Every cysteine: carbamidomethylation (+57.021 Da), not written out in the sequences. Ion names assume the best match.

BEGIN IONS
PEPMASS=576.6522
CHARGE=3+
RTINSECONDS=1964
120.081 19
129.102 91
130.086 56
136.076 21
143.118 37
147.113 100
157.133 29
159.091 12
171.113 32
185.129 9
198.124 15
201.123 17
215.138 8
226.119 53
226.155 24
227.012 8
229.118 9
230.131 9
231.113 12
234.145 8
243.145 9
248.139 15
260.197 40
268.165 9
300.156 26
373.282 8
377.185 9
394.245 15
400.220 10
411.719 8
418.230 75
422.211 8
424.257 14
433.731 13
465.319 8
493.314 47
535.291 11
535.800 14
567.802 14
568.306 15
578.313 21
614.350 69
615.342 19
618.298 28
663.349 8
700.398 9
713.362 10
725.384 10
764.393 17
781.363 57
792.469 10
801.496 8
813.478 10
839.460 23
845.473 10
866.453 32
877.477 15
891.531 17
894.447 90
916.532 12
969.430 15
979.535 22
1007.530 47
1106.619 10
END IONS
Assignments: y1 +K (147.113), y2 +I (260.197), y3 +L (373.282), y6 +WNK (801.496), y7 +D (916.532), b2 +LD (229.118), b5^2 +NKQ (300.156), b6 +N (713.362), y1-H2O (129.102), y1-NH3 (130.086), a2 (201.123), immonium W (159.091)
Possible peptides:
#1 LDNKQNVDWNKLIK	0.99
Chemical formula: C77H126N22O23 | Precursor mass error: -1.1 ppm | Share of listed intensity explained: 26% | Cleavages seen: 8 of 13 | From protein: Histone acetyltransferase KAT6A (KAT6A, Q92794) | Location: 91-104 | Organism: Homo sapiens | Observed mass: 1726.935 Da | Residues the ladder does not order: L1-D2, N3-Q5, W9-K11

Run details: The sample under study is from Homo sapiens. The digestion used trypsin. MS2 spectra: HCD, acquired on Orbitrap Exploris 480.